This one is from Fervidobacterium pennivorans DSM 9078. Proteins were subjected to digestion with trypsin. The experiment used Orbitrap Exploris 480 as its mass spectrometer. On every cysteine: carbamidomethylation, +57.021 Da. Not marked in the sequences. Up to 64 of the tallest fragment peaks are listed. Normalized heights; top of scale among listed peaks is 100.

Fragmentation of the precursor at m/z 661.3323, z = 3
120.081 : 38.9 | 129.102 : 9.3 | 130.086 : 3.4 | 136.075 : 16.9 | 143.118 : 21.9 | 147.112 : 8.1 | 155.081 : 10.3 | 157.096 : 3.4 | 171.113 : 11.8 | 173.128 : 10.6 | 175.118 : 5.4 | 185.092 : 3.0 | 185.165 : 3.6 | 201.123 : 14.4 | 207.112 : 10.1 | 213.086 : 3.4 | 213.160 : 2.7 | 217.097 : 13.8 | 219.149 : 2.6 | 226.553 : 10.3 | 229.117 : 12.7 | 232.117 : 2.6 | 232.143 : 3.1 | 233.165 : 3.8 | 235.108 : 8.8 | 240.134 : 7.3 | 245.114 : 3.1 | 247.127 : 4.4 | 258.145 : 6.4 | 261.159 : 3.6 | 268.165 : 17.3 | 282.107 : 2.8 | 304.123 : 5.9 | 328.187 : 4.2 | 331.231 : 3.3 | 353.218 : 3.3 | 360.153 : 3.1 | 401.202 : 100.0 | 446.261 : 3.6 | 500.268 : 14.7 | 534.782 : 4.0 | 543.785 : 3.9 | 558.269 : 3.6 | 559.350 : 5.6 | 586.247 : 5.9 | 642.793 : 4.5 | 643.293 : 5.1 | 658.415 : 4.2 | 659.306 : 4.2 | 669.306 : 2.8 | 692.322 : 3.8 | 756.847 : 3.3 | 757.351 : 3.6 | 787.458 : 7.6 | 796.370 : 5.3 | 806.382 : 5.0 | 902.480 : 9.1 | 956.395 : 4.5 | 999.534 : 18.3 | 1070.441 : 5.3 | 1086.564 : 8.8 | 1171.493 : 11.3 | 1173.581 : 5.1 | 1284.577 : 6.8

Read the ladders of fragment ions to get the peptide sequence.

The precursor has m/z 661.3323 and charge 3+, which gives a neutral mass of 1980.975 Da.

Series: y; read from: C-terminus; start: water plus a proton (19.018):
y1 175.118: +156.100 = R
y2 232.143: +57.025 = G
y4 558.269: +326.126 = possibly Y + Y
y5 659.306: +101.037 = T
y6 796.370: +137.064 = H
y7 956.395: +160.025 = C(+57.02)
y8 1070.441: +114.046 = N
y9 1171.493: +101.052 = T
y10 1284.577: +113.084 = L/I
Final y -> MH+: 697.41 = residues left unassigned

From a start of one proton (1.007), the b ions read from the N-terminal end:
b2 171.113: +170.106 = perhaps A + V, or G + L/I (order unknown)
b3 258.145: +87.032 = S

From b 258.145, y 1284.577 and the neutral mass: 440.27 = residues left unassigned

From these steps alone: (170.106 Da)S(440.27 Da)LTNCHT(326.126 Da)GR. Leu and Ile weigh the same, so both are written L.

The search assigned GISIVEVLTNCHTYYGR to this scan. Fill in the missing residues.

170.106 Da is GI, whose residues add up to 170.106.
440.27 Da is IVEV, whose residues add up to 440.263.
326.126 Da is YY, whose residues add up to 326.127.
Total: 1980.973 Da calculated, 1980.975 Da from the precursor.

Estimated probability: 99%
Peak annotations: Y immonium = 136.075 | a2 = 143.118 | b2 = 171.113 | y1 = 175.118 | y2 = 232.143 | b3-18 = 240.134 | b3 = 258.145 | int VEV = 328.187 | b4-18 = 353.218 | y4 = 558.269 | y9^2 = 586.247 | y10^2 = 642.793 | y10^2 13C = 643.293 | y5 = 659.306 | y11^2 = 692.322 | y12^2 = 756.847 | y12^2 13C = 757.351 | y6 = 796.370 | y13^2 = 806.382 | y7 = 956.395 | y8 = 1070.441 | y9 = 1171.493 | y10 = 1284.577
Likely interfering peptide: FSSPDEVLDALK [z=2] - y1 = 147.112 | b2 = 235.108 | y3 = 331.231 | y4 = 446.261 | y6 = 658.415 | y7 = 787.458 | y8 = 902.480 | y9 = 999.534 | y10 = 1086.564